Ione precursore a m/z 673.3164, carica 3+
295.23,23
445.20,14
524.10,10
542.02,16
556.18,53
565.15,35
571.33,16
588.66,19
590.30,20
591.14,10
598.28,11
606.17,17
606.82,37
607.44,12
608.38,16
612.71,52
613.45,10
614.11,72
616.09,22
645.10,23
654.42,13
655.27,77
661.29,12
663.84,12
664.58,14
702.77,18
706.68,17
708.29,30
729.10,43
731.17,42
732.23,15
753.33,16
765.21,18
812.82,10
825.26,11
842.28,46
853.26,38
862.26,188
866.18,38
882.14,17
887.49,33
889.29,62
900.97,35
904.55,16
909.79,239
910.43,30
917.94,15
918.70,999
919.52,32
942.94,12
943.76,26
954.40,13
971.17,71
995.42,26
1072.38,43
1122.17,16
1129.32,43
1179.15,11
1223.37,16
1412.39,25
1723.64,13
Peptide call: ANLWEDLETGPDAPDVIY (0.90)
Mods: none
Calculated monoisotopic mass: 2016.9317 Da
Cleavages seen: 9 of 17
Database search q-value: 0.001
From protein: Inorganic pyrophosphatase (ppa, Q9HSF3)
Protein's organism: Halobacterium salinarum
Precursor neutral mass: 2016.927 Da
Specificity: one end was not made by the enzyme
Residues the ladder does not order: A1-E5, P11-A13, P14-V16
Fragment annotation: b10-H2O++ (556.18), b10++ (565.15), b5 (614.11), b6 (729.10), b7 (842.28), b16-H2O++ (853.26), b16++ (862.26), y8 (889.29), b17-H2O++ (909.79), b17++ (918.70), b8 (971.17), b9 (1072.38), b10 (1129.32), b13 (1412.39), b16 (1723.64)

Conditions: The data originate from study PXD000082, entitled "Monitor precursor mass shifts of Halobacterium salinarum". The study covers Halobacterium salinarum and Homo sapiens. Experimental condition: strain: NRC-1; material: gas vesicle-depleted cell lysate; medium: complex Halobacterium medium with trace metals (CM+). The proteins underwent trypsin digestion. Precursors were fragmented using CID; instrument: LTQ Orbitrap. Fragment m/z values are accurate only to about 0.5.